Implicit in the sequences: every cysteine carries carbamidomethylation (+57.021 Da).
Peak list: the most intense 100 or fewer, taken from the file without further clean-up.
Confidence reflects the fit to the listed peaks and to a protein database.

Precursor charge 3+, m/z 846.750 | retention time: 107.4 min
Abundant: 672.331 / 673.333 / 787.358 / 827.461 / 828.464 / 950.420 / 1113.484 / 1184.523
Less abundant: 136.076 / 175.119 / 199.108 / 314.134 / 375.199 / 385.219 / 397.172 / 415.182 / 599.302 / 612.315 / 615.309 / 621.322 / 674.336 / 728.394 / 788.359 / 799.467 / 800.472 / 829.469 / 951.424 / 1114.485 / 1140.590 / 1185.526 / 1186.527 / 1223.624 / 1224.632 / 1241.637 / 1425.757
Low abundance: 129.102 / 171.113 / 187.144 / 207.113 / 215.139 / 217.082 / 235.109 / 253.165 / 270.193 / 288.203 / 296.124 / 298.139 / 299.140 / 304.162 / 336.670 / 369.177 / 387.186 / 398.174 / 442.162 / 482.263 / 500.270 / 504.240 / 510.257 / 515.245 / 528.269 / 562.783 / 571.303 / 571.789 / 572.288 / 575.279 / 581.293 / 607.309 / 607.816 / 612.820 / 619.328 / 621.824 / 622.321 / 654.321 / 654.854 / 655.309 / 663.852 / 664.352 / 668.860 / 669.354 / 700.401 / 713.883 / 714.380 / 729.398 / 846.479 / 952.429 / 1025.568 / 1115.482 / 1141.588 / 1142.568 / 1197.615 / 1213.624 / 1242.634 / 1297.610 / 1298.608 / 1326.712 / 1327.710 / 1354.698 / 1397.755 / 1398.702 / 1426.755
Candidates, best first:
1. LRN(deam)TELVPTDTLAYYDPAEAER (99%)
Theoretical neutral mass: 2537.2286 Da | Bonds covered: 18 of 21 | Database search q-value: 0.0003 | Measured neutral mass: 2537.228 Da
Peak assignments:
- 672.331: y6
- 827.461: b7
- 673.333: y6 isotope
- 1113.484: y9
- 950.420: y8
- 1184.523: y10
- 828.464: b7 isotope
- 787.358: y7
- 136.076: imm Y
- 799.467: a7
- 1114.485: y9 isotope
- 1185.526: y10 isotope
- 951.424: y8 isotope
- 314.134: int PTD
- 728.394: b6
- 415.182: int PTDT
- 385.219: b3
- 1140.590: b10
- 1223.624: b11-H2O
- 1241.637: b11
- 175.119: y1
- 375.199: y3
- 621.322: b11++
- 800.472: a7 isotope
- 615.309: b5
- 1425.757: b13
- 788.359: y7 isotope
- 599.302: int PTDTLA
- 199.108: int PT
- 612.315: b11-H2O++
- 1186.527: y10 2nd isotope
- 829.469: b7 2nd isotope
- 1224.632: b11-H2O isotope
- 674.336: y6 2nd isotope
- 296.124: int PTD-H2O
- 621.824: b11++ isotope
- 1242.634: b11 isotope
- 1115.482: y9 2nd isotope
- 1141.588: b10 isotope
- 1426.755: b13 isotope
- 655.309: y6-NH3
- 207.113: int AY-CO
- 612.820: b11-H2O++ isotope
- 336.670: y6++
- 1297.610: y11
- 270.193: b2
- 171.113: int PT-CO
- 575.279: y5
- 952.429: y8 2nd isotope
- 729.398: b6 isotope
- 1397.755: a13
- 504.240: y4
- 398.174: int AYY
- 528.269: int PTDTL
- 217.082: int N(deam)T
- 700.401: a6
- 668.860: b12-H2O++
- 235.109: int AY
- 253.165: b2-NH3
- 298.139: int PAE
- 1298.608: y11 isotope
- 1025.568: b9
- 304.162: y2
- 215.139: int TL
- 369.177: int PAEA
- 654.321: y6-H2O
- 442.162: int YYD
- 187.144: int TL-CO
- 622.321: b11++ 2nd isotope

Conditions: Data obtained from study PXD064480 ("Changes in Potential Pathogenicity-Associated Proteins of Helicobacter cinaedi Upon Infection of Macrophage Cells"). The sample was prepared from Helicobacter cinaedi CCUG 18818 = ATCC BAA-847. Sample conditions: strain: ATCC BAA-847. enzyme=trypsin. Measured on Q Exactive HF.